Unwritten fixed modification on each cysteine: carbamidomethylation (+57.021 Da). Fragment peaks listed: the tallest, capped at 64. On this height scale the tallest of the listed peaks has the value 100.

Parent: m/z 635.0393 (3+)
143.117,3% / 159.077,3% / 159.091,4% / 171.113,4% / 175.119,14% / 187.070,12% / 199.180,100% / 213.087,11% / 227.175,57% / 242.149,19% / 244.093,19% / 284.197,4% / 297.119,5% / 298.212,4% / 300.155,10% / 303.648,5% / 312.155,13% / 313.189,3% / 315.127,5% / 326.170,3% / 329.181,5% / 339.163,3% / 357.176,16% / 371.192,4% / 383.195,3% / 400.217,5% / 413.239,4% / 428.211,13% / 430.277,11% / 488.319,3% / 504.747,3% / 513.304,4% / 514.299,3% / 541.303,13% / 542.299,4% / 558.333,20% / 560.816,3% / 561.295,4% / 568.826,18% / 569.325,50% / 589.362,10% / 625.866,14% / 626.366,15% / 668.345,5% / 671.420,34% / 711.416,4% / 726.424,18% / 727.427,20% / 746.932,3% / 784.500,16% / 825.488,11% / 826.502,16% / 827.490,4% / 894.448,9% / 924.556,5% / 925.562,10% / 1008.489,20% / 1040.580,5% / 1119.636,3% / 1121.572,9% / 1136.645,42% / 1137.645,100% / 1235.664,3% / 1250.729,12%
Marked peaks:
m/z 175.119: y1
m/z 488.319: y4
m/z 589.362: y5
m/z 726.424: y6
m/z 825.488: y7
m/z 924.556: y8
m/z 1136.645: y10
m/z 568.826: y10++
m/z 227.175: b2
m/z 298.212: b3
m/z 413.239: b4
m/z 541.303: b6
m/z 199.180: a2
m/z 513.304: a6
m/z 242.149: internal-AGL
m/z 244.093: internal-DAG
m/z 284.197: internal-GLL
m/z 300.155: internal-LAD
m/z 312.155: internal-PDV
m/z 315.127: internal-ADAG
m/z 326.170: internal-LPD
m/z 357.176: internal-DAGL
m/z 371.192: internal-LADA
Assignment: LLADAGLLPDVVHTSLLR (prob. 0.99)
PTMs: none; Elemental formula: C86H147N23O25; Bond coverage: 11 of 17; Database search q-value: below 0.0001; Source protein: 2,3-bisphosphoglycerate-dependent phosphoglycerate mutase (gpmA, A0A9R0NQX3); Residues: 45-62

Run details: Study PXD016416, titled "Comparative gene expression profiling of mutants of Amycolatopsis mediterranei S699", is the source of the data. Organism of origin: Amycolatopsis mediterranei S699. Sample conditions: material: cells. The sample was digested using trypsin. What were the spectra measured on? Q Exactive.